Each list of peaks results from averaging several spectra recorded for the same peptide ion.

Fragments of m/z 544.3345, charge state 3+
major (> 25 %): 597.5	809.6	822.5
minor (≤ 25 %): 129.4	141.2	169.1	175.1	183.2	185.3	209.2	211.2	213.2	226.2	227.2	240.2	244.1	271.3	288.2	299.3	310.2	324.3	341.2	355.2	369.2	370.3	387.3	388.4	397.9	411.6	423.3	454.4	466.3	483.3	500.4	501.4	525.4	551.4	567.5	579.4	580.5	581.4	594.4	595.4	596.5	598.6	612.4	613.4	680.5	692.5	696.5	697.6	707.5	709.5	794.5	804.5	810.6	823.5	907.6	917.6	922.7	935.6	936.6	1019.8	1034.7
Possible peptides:
* DKPAAEPIIVPIVLR [99%]
Elemental formula: C76H131N19O20 | Explained intensity: 78% | Bonds covered: 12 of 14 | Order taken from the database: D1-K2
Fragment ions: y1 = 175.1, y2 = 288.2, y3 = 387.3, y4 = 500.4, y5 = 597.5, y5(2+) = 299.3, y6 = 696.5, y7 = 809.6, y8 = 922.7, y9 = 1019.8, b2 = 244.1, b3 = 341.2, b5 = 483.3, b6 = 612.4, b7 = 709.5, b7(2+) = 355.2, b8 = 822.5, b9 = 935.6, b10 = 1034.7, y5-NH3 = 580.5, b2-H2O = 226.2, b3-NH3 = 324.3, b5-NH3 = 466.3, b6-H2O = 594.4, b8-H2O = 804.5, y3 M+1 = 388.4, y4 M+1 = 501.4, y5-NH3 M+1 = 581.4, y5 M+1 = 598.6, b6 M+1 = 613.4, y6 M+1 = 697.6, y7 M+1 = 810.6, b8 M+1 = 823.5, b9 M+1 = 936.6

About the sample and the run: This one is from Zea mays. The data were collected using HCD fragmentation. MS2 resolution: low (0.5 m/z tolerance).